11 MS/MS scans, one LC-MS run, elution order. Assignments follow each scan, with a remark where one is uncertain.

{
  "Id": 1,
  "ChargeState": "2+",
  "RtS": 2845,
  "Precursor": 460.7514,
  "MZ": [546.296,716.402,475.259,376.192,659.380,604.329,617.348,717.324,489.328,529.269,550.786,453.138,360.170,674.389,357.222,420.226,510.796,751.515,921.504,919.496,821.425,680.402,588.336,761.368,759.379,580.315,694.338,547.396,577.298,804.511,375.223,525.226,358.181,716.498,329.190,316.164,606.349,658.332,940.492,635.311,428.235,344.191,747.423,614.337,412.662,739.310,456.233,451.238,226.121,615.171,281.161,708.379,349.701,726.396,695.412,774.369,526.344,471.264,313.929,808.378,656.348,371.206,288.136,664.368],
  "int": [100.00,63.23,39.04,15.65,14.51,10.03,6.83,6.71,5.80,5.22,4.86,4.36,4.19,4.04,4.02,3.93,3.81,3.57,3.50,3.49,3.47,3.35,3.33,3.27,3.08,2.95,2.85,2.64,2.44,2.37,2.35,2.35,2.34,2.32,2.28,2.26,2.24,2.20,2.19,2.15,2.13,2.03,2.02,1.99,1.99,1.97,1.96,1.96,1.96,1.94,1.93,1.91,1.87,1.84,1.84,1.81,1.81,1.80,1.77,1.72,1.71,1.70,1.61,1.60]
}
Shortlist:
1. GFGIAVSGGR - fairly high, 90%
Error: +0.7 ppm
Fragment assignments:
y4: 376.19
y5: 475.26
y6: 546.30
y7: 659.38
y8: 716.40
y4-H2O: 358.18
y6-NH3: 529.27
y8-H2O++: 349.70

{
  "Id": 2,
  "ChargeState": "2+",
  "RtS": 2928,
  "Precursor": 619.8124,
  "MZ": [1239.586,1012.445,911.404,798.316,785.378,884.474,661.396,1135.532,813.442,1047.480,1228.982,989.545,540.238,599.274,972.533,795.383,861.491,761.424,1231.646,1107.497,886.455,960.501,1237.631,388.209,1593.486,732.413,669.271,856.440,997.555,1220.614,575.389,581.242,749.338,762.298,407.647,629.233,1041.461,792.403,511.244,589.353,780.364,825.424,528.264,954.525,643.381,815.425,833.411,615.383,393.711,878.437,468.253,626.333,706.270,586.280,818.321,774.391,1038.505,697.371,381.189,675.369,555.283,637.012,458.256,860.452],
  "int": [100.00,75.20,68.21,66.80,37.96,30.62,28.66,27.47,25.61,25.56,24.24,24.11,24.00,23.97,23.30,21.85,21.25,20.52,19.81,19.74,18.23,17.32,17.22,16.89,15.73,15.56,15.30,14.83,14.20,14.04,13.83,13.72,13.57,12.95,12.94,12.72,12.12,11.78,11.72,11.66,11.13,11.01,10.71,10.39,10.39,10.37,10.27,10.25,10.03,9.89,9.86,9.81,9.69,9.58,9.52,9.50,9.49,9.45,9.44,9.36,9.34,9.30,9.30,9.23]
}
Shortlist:
1. LITLEEEM[Dioxidation]TK - fairly high, 85%
Error: -0.7 ppm
Source protein: Protein disulfide-isomerase (P4HB, P07237)
Fragment assignments:
y4: 540.24
y5: 669.27
y6: 798.32
y7: 911.40
y8: 1012.45

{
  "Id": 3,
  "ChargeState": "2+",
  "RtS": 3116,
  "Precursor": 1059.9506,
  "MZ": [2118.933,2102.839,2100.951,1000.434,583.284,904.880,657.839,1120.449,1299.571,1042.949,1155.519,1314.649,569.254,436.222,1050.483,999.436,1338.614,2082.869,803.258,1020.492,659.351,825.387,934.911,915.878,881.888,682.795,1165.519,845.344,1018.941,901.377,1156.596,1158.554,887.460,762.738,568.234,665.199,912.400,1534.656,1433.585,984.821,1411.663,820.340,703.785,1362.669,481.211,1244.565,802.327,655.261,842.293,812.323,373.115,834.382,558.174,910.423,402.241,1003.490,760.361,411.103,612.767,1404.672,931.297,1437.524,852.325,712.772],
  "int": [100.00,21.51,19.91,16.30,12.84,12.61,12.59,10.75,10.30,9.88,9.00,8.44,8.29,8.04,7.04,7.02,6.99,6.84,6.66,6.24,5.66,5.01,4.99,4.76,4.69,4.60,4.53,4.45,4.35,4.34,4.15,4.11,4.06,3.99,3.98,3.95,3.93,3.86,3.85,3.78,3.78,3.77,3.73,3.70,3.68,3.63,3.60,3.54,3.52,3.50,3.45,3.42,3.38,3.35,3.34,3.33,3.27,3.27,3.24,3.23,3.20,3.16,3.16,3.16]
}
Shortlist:
1. N[Ammonia-loss]GVGTSSSM[Oxidation]GSGVSDDVFSSSR - very low, 35%
Fragment assignments:
y5: 583.28
y8: 912.40
y9: 999.44
y11: 1155.52
y13: 1299.57
y18++: 904.88
b13: 1120.45
b16: 1437.52
y11-H2O++: 569.25
y12-H2O++: 612.77
y16-NH3++: 802.33
y17-H2O++: 845.34
b7-H2O: 568.23
b8-H2O: 655.26

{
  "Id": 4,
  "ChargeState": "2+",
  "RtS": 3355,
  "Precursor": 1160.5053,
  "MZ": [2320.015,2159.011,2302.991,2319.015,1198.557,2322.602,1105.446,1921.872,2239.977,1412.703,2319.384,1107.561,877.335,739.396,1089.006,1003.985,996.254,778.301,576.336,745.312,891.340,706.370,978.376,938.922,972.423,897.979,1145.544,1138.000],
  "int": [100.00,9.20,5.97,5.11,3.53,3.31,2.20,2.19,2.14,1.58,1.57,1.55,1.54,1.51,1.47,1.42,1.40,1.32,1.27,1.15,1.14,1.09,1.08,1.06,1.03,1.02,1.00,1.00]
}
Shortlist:
1. SYNDGNQETLN[Deamidated]GDATYSSLAAK - low, 50%
Fragment assignments:
y6: 576.34
y7: 739.40
y12: 1198.56
y14: 1412.70
b10-NH3: 1105.45
prec: 2320.02

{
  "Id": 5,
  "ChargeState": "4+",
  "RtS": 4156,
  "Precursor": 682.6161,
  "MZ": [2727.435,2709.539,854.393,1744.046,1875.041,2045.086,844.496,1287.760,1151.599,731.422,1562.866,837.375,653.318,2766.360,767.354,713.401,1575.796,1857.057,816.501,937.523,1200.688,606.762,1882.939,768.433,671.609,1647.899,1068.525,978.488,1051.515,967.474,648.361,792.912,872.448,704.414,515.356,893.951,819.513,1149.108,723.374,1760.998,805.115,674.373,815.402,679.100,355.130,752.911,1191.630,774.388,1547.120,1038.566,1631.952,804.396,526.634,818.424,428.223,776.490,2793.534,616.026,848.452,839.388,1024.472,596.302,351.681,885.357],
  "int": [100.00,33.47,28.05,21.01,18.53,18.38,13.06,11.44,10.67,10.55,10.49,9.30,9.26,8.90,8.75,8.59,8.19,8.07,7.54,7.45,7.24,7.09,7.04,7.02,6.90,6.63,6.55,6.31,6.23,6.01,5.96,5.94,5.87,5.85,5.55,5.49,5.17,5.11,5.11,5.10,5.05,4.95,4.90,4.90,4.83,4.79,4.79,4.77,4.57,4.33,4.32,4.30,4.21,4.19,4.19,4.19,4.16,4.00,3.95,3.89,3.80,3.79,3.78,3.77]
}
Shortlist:
1. LRVFQSLPHENKPLTLSNYQTNK - fairly high, 90%
Error: -5.5 ppm
Source protein: Cystatin-B (CSTB, P04080)
Fragment assignments:
y5: 653.32
y6: 767.35
y7: 854.39
y8: 967.47
y9: 1068.53
y15++: 893.95
y15+++: 596.30
b6: 731.42
b7: 844.50
b16++: 937.52
y7-NH3: 837.38
b6-H2O: 713.40
a7: 816.50
prec: 2727.44

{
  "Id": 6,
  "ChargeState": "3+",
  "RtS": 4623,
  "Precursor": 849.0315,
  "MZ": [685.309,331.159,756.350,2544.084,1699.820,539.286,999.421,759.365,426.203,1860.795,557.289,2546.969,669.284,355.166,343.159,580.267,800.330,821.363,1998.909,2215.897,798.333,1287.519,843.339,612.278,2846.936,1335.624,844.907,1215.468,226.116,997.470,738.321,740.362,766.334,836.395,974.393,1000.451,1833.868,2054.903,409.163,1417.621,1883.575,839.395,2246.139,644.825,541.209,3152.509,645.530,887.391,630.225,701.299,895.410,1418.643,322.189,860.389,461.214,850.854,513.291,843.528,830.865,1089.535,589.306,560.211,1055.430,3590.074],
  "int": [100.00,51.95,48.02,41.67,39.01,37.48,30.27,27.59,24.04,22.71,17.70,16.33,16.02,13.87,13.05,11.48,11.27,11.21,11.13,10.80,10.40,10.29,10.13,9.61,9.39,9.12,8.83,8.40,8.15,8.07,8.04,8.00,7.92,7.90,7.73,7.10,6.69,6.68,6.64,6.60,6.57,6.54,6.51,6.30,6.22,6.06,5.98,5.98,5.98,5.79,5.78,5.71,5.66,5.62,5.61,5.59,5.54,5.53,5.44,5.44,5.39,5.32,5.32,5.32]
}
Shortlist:
1. DNLTLW[Oxidation]TADNAGEEGGEAPQEPQS - low, 40%
Fragment assignments:
y3: 331.16
y6: 685.31
y7: 756.35
y10: 999.42
b3: 343.16
b5: 557.29
b6: 759.37
b13: 1417.62
b18: 1860.80
b4-H2O: 426.20
b5-H2O: 539.29
internal PQ: 226.12
internal PQEPQ: 580.27

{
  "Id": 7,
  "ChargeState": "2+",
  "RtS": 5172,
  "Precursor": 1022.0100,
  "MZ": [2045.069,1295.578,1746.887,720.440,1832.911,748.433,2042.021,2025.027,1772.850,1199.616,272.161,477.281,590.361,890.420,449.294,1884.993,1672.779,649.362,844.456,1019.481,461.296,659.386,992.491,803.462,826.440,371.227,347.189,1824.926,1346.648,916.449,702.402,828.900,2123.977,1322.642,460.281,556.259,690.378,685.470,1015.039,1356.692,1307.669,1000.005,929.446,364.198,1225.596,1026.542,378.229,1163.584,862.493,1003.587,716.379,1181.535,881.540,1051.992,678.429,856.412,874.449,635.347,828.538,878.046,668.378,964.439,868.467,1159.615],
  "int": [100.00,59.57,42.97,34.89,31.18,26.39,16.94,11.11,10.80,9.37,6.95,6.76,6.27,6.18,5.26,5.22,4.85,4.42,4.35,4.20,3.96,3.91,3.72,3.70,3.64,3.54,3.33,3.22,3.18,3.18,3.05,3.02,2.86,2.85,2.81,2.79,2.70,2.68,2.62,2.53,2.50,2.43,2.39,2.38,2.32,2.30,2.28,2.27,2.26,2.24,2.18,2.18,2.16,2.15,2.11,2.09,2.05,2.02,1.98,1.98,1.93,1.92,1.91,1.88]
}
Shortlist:
1. HAVVN[Deamidated]LINYQDDAELATR - very low, 30%
Fragment assignments:
y4: 460.28
y8: 890.42
y10: 1181.54
y11: 1295.58
b6: 635.35
b7: 748.43
b8-H2O: 844.46
a7: 720.44

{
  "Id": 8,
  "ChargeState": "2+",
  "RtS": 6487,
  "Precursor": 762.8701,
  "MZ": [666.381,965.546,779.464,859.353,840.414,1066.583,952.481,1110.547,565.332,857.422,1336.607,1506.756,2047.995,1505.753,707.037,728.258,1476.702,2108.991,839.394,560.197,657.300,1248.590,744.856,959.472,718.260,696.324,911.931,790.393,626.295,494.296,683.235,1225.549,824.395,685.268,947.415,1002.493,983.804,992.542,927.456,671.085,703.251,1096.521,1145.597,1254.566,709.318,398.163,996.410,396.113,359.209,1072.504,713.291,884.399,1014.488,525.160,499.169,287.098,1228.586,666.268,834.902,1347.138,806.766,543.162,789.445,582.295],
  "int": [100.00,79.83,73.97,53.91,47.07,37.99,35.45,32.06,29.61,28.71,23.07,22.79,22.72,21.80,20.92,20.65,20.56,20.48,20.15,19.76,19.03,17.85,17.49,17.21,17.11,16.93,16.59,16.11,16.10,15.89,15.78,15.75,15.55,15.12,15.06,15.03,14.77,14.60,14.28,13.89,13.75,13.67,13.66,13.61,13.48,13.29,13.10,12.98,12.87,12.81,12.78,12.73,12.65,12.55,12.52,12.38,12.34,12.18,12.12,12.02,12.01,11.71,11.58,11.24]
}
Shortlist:
1. DGN[Deamidated]GNTWLTAFVTK - medium, 65%
2. DGNGN[Deamidated]TWLTAFVTK - very low, 20%
Source protein: Alpha-2-macroglobulin-like protein 1 (A2ML1, A8K2U0)
Fragment assignments (best match):
y4: 494.30
y5: 565.33
y6: 666.38
y7: 779.46
y8: 965.55
y9: 1066.58
b6: 560.20
b8: 859.35
b6-NH3: 543.16
b7-H2O: 728.26
internal N[Deamidated]GN: 287.10

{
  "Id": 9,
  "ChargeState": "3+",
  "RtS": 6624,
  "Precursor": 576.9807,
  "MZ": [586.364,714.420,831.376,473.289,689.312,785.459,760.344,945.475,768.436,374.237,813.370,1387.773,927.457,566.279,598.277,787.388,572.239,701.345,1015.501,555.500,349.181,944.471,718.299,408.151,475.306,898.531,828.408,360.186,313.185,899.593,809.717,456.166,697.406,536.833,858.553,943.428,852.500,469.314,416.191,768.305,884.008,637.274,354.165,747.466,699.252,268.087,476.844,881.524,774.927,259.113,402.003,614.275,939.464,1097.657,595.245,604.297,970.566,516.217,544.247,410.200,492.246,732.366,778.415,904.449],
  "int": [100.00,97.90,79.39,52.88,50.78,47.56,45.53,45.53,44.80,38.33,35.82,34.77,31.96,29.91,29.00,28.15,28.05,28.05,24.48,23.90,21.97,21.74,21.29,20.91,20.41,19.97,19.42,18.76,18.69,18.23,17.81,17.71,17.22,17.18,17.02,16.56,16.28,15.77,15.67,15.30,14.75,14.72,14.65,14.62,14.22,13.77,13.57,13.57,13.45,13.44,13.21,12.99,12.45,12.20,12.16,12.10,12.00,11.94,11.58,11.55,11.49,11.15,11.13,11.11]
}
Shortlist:
1. SSSQELGAALAQLVAQR - high, 99%
Error: +2.1 ppm
Source protein: 6-phosphogluconolactonase (PGLS, O95336)
Fragment assignments:
y4: 473.29
y5: 586.36
y6: 714.42
y7: 785.46
y8: 898.53
y11: 1097.66
b7: 689.31
b8: 760.34
b9: 831.38
b10: 944.47
b11: 1015.50
y6-NH3: 697.41
y7-NH3: 768.44
y8-NH3: 881.52
b6-H2O: 614.28
b9-H2O: 813.37
b10-NH3: 927.46
internal LAQ: 313.19

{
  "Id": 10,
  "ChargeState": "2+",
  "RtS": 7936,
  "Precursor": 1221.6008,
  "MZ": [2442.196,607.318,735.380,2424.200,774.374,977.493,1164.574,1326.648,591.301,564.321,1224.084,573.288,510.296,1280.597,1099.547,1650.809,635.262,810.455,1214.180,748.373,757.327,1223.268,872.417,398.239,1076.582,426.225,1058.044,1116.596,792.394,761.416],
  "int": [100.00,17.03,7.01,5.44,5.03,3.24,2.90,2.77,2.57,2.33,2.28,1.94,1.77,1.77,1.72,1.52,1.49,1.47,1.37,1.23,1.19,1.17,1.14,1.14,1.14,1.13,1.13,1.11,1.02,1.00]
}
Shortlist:
1. SGVSLFSNPVQYWEIQPSTFR - fairly high, 90%
Error: -5.9 ppm
Source protein: Decorin (DCN, P07585)
Fragment assignments:
y5: 607.32
y6: 735.38
y8: 977.49
y10: 1326.65
y13: 1650.81
b8: 792.39
b8-H2O: 774.37
b9-NH3: 872.42
b11-NH3: 1099.55
prec: 2442.20

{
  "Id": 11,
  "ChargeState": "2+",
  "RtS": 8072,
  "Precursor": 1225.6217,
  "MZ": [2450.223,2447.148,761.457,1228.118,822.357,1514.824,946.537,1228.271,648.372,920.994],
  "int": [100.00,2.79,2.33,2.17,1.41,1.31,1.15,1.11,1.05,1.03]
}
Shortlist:
1. GLDLN[Ammonia-loss]GGPDDPLQQTGQLFGGLVR - very low, 30%
Fragment assignments:
y6: 648.37
y7: 761.46
y9: 946.54
b9: 822.36

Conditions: Biological source: Homo sapiens. Conditions of this sample: material: esophageal biopsy. For digestion, trypsin was used. Spectra were acquired on timsTOF Pro 2.